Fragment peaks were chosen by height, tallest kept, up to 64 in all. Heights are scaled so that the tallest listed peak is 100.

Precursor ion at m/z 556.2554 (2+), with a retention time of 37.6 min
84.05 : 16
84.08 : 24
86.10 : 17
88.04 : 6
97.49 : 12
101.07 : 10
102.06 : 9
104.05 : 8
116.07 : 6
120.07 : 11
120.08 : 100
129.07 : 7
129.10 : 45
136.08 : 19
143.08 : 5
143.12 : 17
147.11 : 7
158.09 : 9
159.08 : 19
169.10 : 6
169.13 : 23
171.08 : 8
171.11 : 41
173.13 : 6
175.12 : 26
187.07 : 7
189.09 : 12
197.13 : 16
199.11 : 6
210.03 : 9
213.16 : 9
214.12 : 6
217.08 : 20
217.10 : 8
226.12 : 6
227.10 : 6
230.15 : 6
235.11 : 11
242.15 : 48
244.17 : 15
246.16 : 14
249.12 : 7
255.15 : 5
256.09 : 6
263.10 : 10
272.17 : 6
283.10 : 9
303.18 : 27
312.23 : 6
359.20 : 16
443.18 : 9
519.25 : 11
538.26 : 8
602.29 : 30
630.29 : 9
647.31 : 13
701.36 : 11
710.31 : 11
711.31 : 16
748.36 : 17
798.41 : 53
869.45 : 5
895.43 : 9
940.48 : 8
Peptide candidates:
1. TDFTQTDGAR (confident)
Mods: none; Theoretical neutral mass: 1110.4942 Da; Matched intensity: 31%; Backbone bonds with an ion: 7 of 9; Observed mass: 1110.496 Da; Order taken from the database: T1-D2, T6-D7
Interpreted peaks: 84.05 (imm. Q-NH3); 88.04 (imm. D); 101.07 (imm. Q); 120.08 (imm. F); 158.09 (y_1-NH3); 175.12 (y_1); 189.09 (a_2); 217.08 (b_2); 246.16 (y_2); 303.18 (y_3); 519.25 (y_5); 630.29 (y_6-NH3); 647.31 (y_6); 748.36 (y_7); 895.43 (y_8)

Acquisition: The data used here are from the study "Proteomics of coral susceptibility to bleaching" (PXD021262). Protein cleavage by trypsin. Instrument used: Q Exactive. Fragmentation used: HCD.